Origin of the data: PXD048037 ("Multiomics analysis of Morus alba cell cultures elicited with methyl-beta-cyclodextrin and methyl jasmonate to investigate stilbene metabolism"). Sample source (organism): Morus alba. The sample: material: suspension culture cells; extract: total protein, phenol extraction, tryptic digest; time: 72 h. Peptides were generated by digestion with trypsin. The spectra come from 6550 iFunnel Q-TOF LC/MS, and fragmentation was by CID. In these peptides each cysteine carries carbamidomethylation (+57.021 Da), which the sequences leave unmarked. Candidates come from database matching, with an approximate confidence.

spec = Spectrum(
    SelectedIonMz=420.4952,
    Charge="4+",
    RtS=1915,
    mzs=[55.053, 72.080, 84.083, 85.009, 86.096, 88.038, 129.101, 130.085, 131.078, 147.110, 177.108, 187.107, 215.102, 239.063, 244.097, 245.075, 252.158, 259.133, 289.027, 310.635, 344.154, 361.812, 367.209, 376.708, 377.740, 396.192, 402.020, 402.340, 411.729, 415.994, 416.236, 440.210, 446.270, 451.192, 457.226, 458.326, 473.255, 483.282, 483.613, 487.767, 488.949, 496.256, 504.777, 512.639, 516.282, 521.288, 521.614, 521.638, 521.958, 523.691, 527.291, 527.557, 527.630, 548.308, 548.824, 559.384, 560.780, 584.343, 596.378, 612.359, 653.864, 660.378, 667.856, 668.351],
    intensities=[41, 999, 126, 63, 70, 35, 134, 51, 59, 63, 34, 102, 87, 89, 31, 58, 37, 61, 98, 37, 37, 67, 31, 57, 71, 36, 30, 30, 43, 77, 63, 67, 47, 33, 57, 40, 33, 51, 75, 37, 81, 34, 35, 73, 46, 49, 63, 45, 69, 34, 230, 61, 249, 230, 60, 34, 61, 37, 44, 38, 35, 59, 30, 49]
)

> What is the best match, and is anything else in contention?
1) VDQLKPGTSGHTLVVK 99%

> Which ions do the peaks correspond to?
147.110 (y1), 458.326 (y4), 559.384 (y5), 548.308 (y11++), 612.359 (y12++), 446.270 (y13+++), 488.949 (y14+++), 527.291 (y15+++), 215.102 (b2), 584.343 (b5), 560.780 (b11++), 667.856 (b13++), 129.101 (y1-H2O), 130.085 (y1-NH3), 660.378 (y13-NH3++), 411.729 (b8-NH3++), 187.107 (a2), 415.994 (p-H2O++++), 416.236 (p-NH3++++), 72.080 (imm(V)), 86.096 (imm(L/I)), 88.038 (imm(D)), 527.630 (y15+++ isotope), 668.351 (b13++ isotope)

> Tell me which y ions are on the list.
y1, y4, y5, y11, y12, y13, y14 and y15.

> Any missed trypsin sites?
Missed cleavages: none.